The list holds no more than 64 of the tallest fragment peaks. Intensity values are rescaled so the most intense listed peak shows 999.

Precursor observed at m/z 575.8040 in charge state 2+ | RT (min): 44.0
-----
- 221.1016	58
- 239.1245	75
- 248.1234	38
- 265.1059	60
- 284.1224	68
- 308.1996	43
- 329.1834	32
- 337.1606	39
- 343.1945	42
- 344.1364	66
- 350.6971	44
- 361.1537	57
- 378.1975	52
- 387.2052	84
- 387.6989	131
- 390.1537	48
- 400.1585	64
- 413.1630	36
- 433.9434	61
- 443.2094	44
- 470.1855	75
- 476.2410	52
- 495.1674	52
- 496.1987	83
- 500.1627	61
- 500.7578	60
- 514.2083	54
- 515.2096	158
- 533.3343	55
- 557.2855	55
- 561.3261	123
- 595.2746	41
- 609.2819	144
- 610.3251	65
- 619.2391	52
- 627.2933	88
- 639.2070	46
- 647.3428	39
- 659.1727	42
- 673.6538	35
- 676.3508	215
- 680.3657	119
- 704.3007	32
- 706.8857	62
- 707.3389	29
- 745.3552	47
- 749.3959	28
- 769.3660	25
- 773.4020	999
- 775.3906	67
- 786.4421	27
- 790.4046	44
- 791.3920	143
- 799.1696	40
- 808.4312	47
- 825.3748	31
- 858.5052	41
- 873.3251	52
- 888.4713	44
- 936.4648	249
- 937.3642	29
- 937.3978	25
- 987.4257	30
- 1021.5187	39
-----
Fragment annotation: 561.3261 is y5, 676.3508 is y6, 773.4020 is y7, 387.2052 is y7(2+), 936.4648 is y8, 378.1975 is b3, 284.1224 is int. PDA, 413.1630 is int. PDAE, 627.2933 is int. PDAETI
Best hit: TLYPDAETIK
Confidence: very likely
Modifications: none | Molecular formula: C52H83N11O18 | Calculated monoisotopic mass: 1149.5918 Da | Precursor error: +1.5 ppm | Share of listed intensity explained: 38% | Backbone bonds with an ion: 4 of 9 | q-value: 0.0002 | From protein: Spermidine/putrescine-binding periplasmic protein (potD, P0AFK9) | Taxon: Escherichia coli | Observed mass: 1149.593 Da

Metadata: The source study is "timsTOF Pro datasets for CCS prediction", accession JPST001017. This one is from Escherichia coli. Tryptic digest of Escherichia coli proteins was fractionated by strong cation exchange (SCX) StageTips and measured on a trapped ion mobility instrument. The data serve to test a model that predicts peptide collision cross section (CCS) values. The protease here was trypsin. What were the spectra measured on? timsTOF Pro.